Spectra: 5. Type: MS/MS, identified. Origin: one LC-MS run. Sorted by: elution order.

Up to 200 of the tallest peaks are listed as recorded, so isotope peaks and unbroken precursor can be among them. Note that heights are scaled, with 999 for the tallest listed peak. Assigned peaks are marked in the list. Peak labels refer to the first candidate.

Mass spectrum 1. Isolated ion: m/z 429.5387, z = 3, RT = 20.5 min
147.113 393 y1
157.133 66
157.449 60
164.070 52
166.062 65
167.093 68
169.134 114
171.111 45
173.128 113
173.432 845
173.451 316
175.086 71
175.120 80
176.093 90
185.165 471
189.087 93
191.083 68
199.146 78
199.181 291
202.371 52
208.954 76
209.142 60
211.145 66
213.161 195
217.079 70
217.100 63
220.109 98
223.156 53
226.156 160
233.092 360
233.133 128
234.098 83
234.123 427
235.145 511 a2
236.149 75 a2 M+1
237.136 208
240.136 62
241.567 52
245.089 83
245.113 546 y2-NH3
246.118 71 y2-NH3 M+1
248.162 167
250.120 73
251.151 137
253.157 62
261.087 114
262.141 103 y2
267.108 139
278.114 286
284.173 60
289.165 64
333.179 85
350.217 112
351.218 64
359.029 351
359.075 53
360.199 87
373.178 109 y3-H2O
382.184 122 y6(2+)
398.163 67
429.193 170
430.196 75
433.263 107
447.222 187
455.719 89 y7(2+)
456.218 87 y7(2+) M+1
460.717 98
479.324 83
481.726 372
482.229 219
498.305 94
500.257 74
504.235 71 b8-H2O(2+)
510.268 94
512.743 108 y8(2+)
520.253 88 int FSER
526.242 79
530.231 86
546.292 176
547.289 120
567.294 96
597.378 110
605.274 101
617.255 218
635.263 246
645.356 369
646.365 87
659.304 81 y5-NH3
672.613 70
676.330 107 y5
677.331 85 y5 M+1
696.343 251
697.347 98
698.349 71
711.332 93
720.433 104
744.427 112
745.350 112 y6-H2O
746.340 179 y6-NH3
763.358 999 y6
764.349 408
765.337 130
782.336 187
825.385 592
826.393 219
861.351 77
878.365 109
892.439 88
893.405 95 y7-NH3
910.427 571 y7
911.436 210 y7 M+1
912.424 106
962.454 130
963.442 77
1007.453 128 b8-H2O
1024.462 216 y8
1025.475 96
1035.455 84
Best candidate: VYNFSEREDK (99%)

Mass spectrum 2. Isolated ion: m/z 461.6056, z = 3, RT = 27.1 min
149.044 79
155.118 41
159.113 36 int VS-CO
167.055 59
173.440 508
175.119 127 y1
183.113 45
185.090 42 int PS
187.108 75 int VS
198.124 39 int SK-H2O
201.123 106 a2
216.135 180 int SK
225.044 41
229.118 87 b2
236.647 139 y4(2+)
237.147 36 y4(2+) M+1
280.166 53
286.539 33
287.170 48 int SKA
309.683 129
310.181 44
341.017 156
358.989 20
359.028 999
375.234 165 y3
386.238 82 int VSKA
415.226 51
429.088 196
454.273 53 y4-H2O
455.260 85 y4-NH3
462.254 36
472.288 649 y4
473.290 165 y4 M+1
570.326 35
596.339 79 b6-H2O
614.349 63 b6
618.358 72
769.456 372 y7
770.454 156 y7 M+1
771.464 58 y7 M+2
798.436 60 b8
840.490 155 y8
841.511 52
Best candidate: LDVSKAPSIPSLR (99%)

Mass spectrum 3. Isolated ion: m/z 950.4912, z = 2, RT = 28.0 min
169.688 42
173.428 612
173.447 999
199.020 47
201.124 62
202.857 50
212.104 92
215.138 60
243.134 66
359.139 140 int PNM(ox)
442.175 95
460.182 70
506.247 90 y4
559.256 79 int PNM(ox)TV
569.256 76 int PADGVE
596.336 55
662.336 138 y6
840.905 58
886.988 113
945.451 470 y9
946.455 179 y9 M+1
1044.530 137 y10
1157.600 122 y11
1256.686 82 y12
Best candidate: AIPNM(ox)TVLVPADGVETEK (90%)

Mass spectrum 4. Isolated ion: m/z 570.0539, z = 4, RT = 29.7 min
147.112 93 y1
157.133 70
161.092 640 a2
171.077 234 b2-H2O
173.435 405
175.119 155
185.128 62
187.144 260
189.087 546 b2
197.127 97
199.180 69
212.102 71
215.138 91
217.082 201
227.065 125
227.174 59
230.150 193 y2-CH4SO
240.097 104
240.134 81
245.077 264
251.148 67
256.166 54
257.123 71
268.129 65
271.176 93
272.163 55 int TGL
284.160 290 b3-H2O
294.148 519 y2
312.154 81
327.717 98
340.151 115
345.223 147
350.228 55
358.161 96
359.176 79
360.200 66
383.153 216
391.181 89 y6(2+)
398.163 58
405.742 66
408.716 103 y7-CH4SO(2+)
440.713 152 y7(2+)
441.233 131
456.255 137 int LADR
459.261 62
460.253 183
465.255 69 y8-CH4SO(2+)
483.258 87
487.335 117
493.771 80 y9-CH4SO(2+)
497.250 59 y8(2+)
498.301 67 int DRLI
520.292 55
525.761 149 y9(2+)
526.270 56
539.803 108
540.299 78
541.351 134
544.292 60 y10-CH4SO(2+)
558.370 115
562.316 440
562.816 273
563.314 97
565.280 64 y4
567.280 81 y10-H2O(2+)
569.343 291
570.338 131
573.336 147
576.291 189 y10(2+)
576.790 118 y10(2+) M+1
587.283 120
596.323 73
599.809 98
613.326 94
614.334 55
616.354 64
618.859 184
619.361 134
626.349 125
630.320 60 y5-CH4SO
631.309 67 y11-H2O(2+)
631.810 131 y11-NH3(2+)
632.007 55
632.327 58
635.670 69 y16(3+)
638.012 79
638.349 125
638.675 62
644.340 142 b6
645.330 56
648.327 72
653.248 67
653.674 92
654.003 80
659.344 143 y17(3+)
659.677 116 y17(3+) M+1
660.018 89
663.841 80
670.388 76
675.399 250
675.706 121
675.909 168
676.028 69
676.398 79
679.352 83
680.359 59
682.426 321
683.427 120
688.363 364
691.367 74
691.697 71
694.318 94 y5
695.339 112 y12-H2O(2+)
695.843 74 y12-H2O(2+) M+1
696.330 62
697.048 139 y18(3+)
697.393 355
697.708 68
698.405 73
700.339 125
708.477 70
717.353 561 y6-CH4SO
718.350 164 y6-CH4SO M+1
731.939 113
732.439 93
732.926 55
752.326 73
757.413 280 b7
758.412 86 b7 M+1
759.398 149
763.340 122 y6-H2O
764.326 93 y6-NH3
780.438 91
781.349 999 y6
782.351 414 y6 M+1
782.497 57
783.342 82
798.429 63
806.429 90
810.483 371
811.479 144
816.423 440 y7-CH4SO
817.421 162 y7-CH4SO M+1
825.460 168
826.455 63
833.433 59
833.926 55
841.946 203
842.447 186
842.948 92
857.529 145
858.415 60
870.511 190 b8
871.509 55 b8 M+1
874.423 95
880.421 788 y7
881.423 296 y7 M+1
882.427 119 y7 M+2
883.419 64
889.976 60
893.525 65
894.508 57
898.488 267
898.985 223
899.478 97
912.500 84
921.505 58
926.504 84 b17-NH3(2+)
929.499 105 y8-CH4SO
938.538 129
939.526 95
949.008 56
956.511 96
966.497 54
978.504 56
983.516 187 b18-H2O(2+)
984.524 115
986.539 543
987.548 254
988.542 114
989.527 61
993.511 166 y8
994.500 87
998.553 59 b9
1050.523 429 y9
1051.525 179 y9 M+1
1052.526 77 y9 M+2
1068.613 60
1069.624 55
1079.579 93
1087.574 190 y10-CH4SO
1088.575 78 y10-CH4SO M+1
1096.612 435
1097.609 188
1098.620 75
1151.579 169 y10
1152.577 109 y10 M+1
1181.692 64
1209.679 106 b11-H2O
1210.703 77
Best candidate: STLADRLIQQTGLVSERDM(ox)K (99%)

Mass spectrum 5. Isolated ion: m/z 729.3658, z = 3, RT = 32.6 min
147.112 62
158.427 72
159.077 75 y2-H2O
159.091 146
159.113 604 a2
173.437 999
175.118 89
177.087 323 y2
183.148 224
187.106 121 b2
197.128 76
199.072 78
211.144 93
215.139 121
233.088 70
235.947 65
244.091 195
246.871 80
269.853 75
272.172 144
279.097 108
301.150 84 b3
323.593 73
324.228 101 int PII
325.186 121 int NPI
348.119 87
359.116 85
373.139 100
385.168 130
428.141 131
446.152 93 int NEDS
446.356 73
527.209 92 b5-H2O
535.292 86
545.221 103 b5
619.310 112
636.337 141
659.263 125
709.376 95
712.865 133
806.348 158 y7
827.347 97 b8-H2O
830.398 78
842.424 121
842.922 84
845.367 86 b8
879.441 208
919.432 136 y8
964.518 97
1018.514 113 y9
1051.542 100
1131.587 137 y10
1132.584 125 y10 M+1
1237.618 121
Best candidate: SVNEDSVNPIIVLKDQEESA (90%)

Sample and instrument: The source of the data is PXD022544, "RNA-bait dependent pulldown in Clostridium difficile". In terms of species, the sample is from Clostridioides difficile 630. Recorded for this sample: strain: 630; material: cell lysate; extract: RNA-bait pull-down eluate (streptavidin beads). The proteins underwent trypsin digestion. Run on Orbitrap Fusion, fragmented with HCD.